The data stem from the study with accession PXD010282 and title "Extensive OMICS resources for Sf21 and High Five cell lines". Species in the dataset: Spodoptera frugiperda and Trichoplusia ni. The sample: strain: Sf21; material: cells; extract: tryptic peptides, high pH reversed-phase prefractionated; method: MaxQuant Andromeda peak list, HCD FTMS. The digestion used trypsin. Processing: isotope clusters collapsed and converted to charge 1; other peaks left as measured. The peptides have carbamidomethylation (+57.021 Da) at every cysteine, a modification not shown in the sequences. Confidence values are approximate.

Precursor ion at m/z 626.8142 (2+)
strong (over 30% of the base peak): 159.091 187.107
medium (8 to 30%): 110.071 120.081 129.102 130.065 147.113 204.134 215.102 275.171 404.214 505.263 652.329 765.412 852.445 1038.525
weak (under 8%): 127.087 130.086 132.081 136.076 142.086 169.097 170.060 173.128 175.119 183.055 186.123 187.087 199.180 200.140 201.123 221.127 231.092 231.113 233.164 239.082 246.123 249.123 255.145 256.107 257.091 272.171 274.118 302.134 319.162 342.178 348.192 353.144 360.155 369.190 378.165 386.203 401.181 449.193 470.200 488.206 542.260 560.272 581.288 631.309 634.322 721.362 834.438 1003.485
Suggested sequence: DVWSLFTEAGK
ID confidence: 99%
Modified residues: none
Elemental formula: C58H85N13O18
Theoretical neutral mass: 1251.6136 Da
Matched intensity: 78%
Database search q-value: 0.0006
Observed mass: 1251.614 Da
Order not fixed by the main ion series: D1-V2
Explained peaks: 120.081: imm(F), 129.102: y1-H2O, 130.086: y1-NH3, 147.113: y1, 159.091: imm(W), 173.128: int(SL-CO), 186.123: y2-H2O, 187.107: a2, 201.123: int(SL), 204.134: y2, 215.102: b2, 221.127: int(FT-CO), 231.113: int(FT-H2O), 246.123: int(WS-CO), 249.123: int(FT), 256.107: int(WS-H2O), 274.118: int(WS), 275.171: y3, 302.134: int(TEA), 348.192: int(SLF), 360.155: int(FTE-H2O), 378.165: int(FTE), 386.203: y4-H2O, 401.181: b3, 404.214: y4, 470.200: b4-H2O, 505.263: y5, 634.322: y6-H2O, 652.329: y6, 765.412: y7, 834.438: y8-H2O, 852.445: y8, 1038.525: y9